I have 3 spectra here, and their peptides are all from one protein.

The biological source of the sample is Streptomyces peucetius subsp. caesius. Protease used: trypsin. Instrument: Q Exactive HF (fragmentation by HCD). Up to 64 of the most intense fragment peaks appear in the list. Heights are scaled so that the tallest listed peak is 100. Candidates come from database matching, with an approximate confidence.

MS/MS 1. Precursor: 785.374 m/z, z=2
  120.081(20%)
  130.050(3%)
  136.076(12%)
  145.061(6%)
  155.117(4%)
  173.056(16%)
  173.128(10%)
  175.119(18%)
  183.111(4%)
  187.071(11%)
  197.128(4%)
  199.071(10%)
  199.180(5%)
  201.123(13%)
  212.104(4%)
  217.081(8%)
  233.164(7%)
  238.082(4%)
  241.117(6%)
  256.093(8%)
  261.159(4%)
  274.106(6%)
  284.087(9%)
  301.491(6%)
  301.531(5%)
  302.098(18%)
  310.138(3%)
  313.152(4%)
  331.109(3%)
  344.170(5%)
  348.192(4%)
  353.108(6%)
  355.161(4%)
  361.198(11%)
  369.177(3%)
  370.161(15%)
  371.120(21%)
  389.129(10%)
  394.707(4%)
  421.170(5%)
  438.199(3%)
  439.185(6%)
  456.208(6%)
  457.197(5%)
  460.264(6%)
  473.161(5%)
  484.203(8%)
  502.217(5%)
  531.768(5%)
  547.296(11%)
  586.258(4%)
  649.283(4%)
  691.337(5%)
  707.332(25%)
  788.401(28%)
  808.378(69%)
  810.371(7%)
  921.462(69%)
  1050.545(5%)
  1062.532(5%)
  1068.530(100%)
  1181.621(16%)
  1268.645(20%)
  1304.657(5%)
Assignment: DGESLFLTC[Carbamidomethyl]SVWR
Estimated confidence: 99%
Fragment assignments: 1068.530 [y8], 808.378 [y6], 921.462 [y7], 707.332 [y5], 371.120 [b4-H2O], 120.081 [immonium F], 1268.645 [y10], 302.098 [b3], 175.119 [y1], 1181.621 [y9], 173.056 [b2], 201.123 [internal SL], 361.198 [y2], 187.071 [internal GE], 547.296 [y4], 199.071 [internal ES-H2O], 389.129 [b4], 173.128 [internal SL-CO], 284.087 [b3-H2O], 217.081 [internal ES], 484.203 [b5-H2O], 233.164 [internal LF-CO], 274.106 [a3], 145.061 [a2], 460.264 [y3], 344.170 [y2-NH3], 502.217 [b5], 649.283 [b6], 261.159 [internal LF], 183.111 [internal SL-H2O], 348.192 [internal SLF]

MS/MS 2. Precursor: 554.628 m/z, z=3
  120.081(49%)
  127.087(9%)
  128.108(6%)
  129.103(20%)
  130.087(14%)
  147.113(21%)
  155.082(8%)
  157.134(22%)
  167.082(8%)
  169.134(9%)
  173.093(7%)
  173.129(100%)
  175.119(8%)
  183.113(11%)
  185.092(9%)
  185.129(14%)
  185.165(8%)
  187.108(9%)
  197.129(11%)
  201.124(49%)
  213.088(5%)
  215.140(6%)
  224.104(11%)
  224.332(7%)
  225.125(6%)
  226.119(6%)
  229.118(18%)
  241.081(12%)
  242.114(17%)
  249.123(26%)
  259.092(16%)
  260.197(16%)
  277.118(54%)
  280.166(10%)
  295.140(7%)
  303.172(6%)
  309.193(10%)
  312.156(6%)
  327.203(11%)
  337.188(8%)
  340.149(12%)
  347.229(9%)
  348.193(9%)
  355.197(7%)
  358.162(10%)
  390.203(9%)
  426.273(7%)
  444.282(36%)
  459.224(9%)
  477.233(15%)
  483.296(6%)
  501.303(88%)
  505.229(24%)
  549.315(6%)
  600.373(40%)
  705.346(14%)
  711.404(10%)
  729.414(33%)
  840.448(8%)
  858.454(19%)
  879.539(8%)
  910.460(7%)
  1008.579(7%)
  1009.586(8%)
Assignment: TVFELDVEEVGPSLK
Estimated confidence: 99%
Fragment assignments: 173.129 [a2], 501.303 [y5], 277.118 [internal FE], 201.124 [b2], 120.081 [immonium F], 600.373 [y6], 444.282 [y4], 729.414 [y7], 249.123 [internal FE-CO], 505.229 [internal FELD], 147.113 [y1], 129.103 [y1-H2O], 858.454 [y8], 229.118 [internal LD], 242.114 [internal GPS], 260.197 [y2], 259.092 [internal EE], 477.233 [b4], 130.087 [y1-NH3], 705.346 [b6], 241.081 [internal EE-H2O], 340.149 [internal ELD-H2O], 183.113 [b2-H2O], 224.104 [internal GPS-H2O], 358.162 [internal ELD], 711.404 [y7-H2O], 185.092 [internal PS], 347.229 [y3], 348.193 [b3], 127.087 [internal GP-CO], 459.224 [b4-H2O], 390.203 [internal FEL], 840.448 [y8-H2O], 155.082 [internal GP], 167.082 [internal PS-H2O], 355.197 [internal GPSL], 426.273 [y4-H2O], 483.296 [y5-H2O]

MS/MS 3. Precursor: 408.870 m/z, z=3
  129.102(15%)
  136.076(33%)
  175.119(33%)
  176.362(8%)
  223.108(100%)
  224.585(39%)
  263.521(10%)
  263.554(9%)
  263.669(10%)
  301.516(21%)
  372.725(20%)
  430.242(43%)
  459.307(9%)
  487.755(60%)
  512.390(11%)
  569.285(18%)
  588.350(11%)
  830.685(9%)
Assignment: SYDDREGVKR
Estimated confidence: 99%
Fragment assignments: 223.108 [a2], 487.755 [y8(2+)], 430.242 [y7(2+)], 136.076 [immonium Y], 175.119 [y1], 372.725 [y6(2+)], 569.285 [y9(2+)], 588.350 [y5], 459.307 [y4]

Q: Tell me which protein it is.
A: Single-stranded DNA-binding protein (OGH68_18500, A0ABY6I8T7).

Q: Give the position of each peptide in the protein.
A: DGESLFLTCSVWR (49-61), SYDDREGVKR (87-96), TVFELDVEEVGPSLK (97-111).

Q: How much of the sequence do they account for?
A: 38 of 193 residues; coverage 20%.